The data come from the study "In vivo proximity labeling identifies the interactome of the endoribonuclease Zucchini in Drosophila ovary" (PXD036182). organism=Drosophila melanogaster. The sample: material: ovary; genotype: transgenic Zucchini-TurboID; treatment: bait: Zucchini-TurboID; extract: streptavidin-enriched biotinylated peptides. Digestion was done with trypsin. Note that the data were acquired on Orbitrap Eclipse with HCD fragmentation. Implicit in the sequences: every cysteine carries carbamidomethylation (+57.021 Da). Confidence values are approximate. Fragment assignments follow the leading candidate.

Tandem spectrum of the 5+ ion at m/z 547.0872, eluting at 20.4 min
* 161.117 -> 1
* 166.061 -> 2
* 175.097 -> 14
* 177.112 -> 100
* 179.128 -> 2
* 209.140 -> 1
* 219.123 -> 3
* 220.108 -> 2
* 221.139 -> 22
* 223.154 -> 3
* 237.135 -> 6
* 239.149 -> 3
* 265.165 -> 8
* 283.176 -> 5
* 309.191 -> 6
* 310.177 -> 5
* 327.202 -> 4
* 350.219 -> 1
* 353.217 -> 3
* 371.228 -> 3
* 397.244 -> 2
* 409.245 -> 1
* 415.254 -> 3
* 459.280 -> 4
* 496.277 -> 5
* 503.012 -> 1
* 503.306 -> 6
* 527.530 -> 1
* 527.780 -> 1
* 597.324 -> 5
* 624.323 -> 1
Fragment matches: 310.177 y2 +YK, 409.245 y3 +V, 496.277 y4 +S, 597.324 y5 +T, 237.135 b2 +VH, 350.219 b3 +L, 219.123 b2-H2O, 209.140 a2
Possible sequences:
1. VHLDKNQQTTIEHKVDTFTSVYK 0.90
Formula: C121H191N33O39; Precursor mass error: +0.7 ppm; Intensity explained: 12%; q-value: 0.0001; From protein: Small ribosomal subunit protein eS7 (RpS7, Q9VA91); Position in protein: 154-176; Species: Drosophila melanogaster